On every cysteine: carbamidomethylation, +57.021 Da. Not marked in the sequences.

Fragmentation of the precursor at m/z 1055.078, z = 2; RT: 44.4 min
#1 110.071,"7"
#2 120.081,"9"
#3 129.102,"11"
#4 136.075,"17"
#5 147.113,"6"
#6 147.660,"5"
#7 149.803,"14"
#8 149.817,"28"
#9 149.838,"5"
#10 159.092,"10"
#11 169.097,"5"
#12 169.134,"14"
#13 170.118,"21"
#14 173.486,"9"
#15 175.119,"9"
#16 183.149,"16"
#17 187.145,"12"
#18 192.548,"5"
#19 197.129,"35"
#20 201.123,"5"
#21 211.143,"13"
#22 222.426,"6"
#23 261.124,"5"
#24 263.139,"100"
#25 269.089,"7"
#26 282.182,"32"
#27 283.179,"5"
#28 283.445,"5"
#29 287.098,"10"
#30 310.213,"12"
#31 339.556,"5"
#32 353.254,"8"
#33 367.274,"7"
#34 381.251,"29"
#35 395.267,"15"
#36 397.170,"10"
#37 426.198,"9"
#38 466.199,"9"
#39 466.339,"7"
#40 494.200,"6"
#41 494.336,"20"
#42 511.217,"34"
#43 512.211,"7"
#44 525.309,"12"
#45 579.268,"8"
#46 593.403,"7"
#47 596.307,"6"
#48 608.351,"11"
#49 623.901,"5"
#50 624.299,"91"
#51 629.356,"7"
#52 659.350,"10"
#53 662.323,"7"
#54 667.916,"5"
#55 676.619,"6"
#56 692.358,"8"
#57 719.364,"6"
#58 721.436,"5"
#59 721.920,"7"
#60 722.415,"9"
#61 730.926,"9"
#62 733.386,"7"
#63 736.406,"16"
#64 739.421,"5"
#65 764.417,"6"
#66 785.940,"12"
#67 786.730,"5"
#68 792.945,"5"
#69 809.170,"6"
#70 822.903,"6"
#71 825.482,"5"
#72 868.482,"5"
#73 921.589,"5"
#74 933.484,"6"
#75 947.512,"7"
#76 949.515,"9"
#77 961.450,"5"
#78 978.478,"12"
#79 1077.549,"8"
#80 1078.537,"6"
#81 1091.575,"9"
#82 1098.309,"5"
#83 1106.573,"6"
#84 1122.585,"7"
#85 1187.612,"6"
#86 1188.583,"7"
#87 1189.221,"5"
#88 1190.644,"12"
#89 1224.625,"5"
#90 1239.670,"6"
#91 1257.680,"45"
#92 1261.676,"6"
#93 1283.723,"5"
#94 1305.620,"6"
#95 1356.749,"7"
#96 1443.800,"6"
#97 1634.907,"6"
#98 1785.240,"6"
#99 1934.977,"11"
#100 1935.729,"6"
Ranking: {"VPLAIVNK[hydroxyisobutyryl]AHQANQLYPF": 0.90}
Chemical formula: C99H153N25O26
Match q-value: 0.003
Source protein: Cytoplasmic dynein 1 heavy chain 1 (Dync1h1, Q9JHU4)
Species: Mus musculus
Measured neutral mass: 2108.141 Da
Order not shown by the fragments: V1-P2, N7-K8, A9-N13, P17-F18
Peak labels: 110.071 immonium H, 120.081 immonium F, 136.075 immonium Y, 169.134 a2, 197.129 b2, 263.139 y2, 282.182 internal-PLA, 310.213 b3, 353.254 a4, 381.251 b4, 395.267 internal-PLAI, 426.198 y3, 466.339 a5, 494.336 b5, 593.403 b6, 721.920 b13++, 722.415 b13++ M+1, 785.940 b14++, 921.589 b8, 1188.583 y10

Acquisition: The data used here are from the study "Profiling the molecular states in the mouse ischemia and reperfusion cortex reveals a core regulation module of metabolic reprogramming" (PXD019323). Sample organism: Mus musculus. Protease: trypsin. MS2 spectra: HCD, acquired on Q Exactive Plus.